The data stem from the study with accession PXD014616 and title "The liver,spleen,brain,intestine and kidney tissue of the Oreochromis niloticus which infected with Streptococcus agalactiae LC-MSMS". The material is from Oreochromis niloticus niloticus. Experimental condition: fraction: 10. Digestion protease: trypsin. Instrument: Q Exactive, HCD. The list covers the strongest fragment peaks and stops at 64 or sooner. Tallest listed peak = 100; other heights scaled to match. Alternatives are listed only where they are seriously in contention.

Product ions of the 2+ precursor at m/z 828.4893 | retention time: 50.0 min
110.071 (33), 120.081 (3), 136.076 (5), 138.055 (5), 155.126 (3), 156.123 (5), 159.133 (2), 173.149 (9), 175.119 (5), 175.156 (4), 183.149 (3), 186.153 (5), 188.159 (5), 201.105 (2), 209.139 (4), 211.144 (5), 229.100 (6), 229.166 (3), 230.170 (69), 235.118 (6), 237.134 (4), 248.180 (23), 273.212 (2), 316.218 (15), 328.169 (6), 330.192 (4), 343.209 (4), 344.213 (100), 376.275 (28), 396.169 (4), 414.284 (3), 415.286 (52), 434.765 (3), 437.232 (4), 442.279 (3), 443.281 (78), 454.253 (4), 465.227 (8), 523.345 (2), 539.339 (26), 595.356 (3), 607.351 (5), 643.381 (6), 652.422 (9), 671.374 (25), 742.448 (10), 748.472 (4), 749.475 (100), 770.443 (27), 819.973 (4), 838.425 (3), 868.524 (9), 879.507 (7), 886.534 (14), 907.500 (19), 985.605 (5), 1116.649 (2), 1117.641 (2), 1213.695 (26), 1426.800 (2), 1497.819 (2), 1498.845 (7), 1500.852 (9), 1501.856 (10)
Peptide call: (tmt)-NVPMVHPLYK(tmt) (firm, 99%)
PTMs: a TMT 6/10/11-plex tag on the N-terminus and a TMT 6/10/11-plex tag on K10
Error: +0.4 ppm
Cleavages seen: 9 of 9
Order taken from the database: none
Fragment assignments: 110.071 -> imm(H); 136.076 -> imm(Y); 183.149 -> internal-PL-CO; 201.105 -> internal-PM-CO; 209.139 -> internal-VH-CO; 211.144 -> internal-PL; 229.100 -> internal-PM; 230.170 -> tag ion; 235.118 -> internal-HP; 237.134 -> internal-VH; 316.218 -> a1+; 328.169 -> internal-VPM; 344.213 -> b1+; 376.275 -> y1+; 415.286 -> a2+; 443.281 -> b2+; 454.253 -> b6++; 465.227 -> internal-PMVH; 539.339 -> y2+; 607.351 -> y8++; 643.381 -> a4+; 652.422 -> y3+; 671.374 -> b4+; 742.448 -> a5+; 749.475 -> y4+; 770.443 -> b5+; 819.973 -> p-NH3++; 879.507 -> a6+; 886.534 -> y5+; 907.500 -> b6+; 985.605 -> y6+; 1116.649 -> y7+; 1117.641 -> b8+; 1213.695 -> y8+